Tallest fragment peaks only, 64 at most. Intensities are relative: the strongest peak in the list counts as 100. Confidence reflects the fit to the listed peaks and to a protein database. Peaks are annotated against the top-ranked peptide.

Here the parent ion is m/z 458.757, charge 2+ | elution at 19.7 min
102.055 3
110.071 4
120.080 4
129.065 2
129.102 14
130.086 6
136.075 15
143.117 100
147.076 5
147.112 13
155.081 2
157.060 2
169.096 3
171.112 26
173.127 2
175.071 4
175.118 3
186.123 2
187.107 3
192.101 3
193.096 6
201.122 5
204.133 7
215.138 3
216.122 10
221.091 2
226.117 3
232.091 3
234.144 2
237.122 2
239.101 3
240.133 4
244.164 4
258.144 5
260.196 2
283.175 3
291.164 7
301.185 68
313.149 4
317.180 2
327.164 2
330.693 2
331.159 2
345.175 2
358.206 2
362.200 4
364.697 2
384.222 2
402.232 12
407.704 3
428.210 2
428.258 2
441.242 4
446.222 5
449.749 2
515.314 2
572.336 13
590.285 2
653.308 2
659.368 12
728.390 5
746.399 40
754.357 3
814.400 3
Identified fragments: 147.112 y1 | 204.133 y2 | 301.185 y3 | 402.232 y4 | 515.314 y5 | 572.336 y6 | 659.368 y7 | 746.399 y8 | 171.112 b2 | 258.144 b3 | 345.175 b4 | 129.102 y1-H2O | 130.086 y1-NH3 | 186.123 y2-H2O | 187.107 y2-NH3 | 283.175 y3-H2O | 384.222 y4-H2O | 728.390 y8-H2O | 364.697 y8-H2O^2 | 240.133 b3-H2O | 327.164 b4-H2O | 143.117 a2 | 317.180 a4 | 449.749 precursor-H2O^2 | 147.076 int SS-CO | 155.081 int PG | 157.060 int SS-H2O | 173.127 int IS-CO | 175.071 int SS | 201.122 int IS | 215.138 int LT | 232.091 int SSG
Putative peptide: GISSGLTPGK - 0.99
PTMs: none
Chemical formula: C39H69N11O14
Calculated monoisotopic mass: 915.5025 Da
Bond coverage: 8 of 9
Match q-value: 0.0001
Protein: Natterin-4-like (LOC116306141, A0A6P8IY19)
Position in protein: 59-68
Peptide ends: one end was not made by the enzyme
Residues the ladder does not order: G1-I2

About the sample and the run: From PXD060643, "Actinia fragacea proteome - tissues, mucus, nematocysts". This sample is of Actinia fragacea origin. Experimental condition: extract: SDT buffer protein extract, trypsin digest. Enzymatic digestion was performed using trypsin. Data were collected with HCD fragmentation on Q Exactive HF.